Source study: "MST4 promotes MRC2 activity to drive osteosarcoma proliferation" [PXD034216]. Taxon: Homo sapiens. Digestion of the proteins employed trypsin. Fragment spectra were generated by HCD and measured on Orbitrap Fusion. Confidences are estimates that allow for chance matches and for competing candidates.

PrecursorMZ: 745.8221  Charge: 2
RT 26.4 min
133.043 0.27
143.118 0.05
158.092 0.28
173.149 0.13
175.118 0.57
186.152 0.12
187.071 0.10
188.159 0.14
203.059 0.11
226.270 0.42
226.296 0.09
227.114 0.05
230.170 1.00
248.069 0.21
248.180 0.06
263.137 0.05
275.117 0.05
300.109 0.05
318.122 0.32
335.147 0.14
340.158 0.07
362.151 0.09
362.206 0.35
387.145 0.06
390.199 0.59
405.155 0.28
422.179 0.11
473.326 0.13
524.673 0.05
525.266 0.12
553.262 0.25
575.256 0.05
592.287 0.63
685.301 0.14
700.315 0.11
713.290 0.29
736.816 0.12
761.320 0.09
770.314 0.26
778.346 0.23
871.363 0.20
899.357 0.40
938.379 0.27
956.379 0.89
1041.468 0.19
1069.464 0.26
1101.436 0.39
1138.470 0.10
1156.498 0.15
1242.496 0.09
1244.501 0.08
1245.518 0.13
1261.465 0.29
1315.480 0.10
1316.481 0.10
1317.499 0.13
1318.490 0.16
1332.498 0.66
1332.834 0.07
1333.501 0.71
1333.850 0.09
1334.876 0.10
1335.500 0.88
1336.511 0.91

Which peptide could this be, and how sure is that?
[TMT6plex]-C[Carbamidomethyl]YC[Carbamidomethyl]GEGLSC[Carbamidomethyl]R
Reliability: confident, 99%

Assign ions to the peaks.
133.043 imm. C(cam), 158.092 y1-NH3, 175.118 y1, 187.071 internal GE, 230.170 intact tag, 248.069 internal SC[Carbamidomethyl], 318.122 y2-NH3, 335.147 y2, 362.206 a1, 390.199 b1, 405.155 y3-NH3, 422.179 y3, 525.266 a2, 553.262 b2, 575.256 y5-NH3, 592.287 y5, 685.301 a3, 713.290 b3, 736.816 precursor-H2O++, 761.320 y7-NH3, 770.314 b4, 778.346 y7, 871.363 a5, 899.357 b5, 938.379 y8, 956.379 b6, 1041.468 a7, 1069.464 b7, 1101.436 y9, 1138.470 b8-H2O, 1156.498 b8

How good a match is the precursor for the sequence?
The computed m/z is 745.8230; the error is therefore -1.2 ppm.

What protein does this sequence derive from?
Dickkopf-related protein 1 (DKK1, O94907), residues 237 to 246.